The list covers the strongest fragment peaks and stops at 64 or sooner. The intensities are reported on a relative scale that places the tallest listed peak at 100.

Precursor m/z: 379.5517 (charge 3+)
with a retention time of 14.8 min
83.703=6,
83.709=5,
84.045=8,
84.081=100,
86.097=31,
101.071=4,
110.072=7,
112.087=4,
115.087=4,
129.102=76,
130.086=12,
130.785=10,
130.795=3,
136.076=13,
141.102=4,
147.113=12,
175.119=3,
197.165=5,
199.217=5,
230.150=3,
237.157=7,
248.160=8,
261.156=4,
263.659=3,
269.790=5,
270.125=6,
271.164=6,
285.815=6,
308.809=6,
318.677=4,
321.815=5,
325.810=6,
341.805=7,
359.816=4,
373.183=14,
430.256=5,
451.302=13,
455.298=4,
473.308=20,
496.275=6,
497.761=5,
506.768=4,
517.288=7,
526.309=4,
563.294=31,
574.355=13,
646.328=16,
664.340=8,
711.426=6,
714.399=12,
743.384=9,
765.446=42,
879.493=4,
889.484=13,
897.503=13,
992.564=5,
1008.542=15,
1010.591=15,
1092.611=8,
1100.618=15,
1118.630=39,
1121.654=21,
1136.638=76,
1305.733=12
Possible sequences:
* RKYDTPKTK: secure
Chemical formula: C50H85N15O15
Monoisotopic mass: 1135.6350 Da
Error: -1.5 ppm
Matched intensity: 51%
Bonds covered: 4 of 8
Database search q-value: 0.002
Stretches of unproven order: R1-D4, P6-K7
Peak labels: 84.081: K-NH3 immonium, 129.102: y1-H2O, 1136.638: precursor, 563.294: b4, 473.308: y4, 646.328: b5-H2O, 889.484: b7, 136.076: Y immonium, 574.355: y5, 130.086: y1-NH3, 147.113: y1, 743.384: b6-H2O, 248.160: y2, 664.340: b5, 237.157: y4²⁺, 430.256: b3-H2O, 112.087: R-NH3 immonium, 455.298: y4-H2O, 230.150: y2-H2O

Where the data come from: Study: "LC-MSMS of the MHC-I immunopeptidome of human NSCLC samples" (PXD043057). Sampled organism(s): Homo sapiens. Conditions of this sample: material: lung tumor tissue; clinical group: non-small cell lung carcinoma; extract: MHC class I immunoprecipitation (W6/32), eluted peptides. Note that the peptides were measured with no protease digestion. Acquired on orbitrap.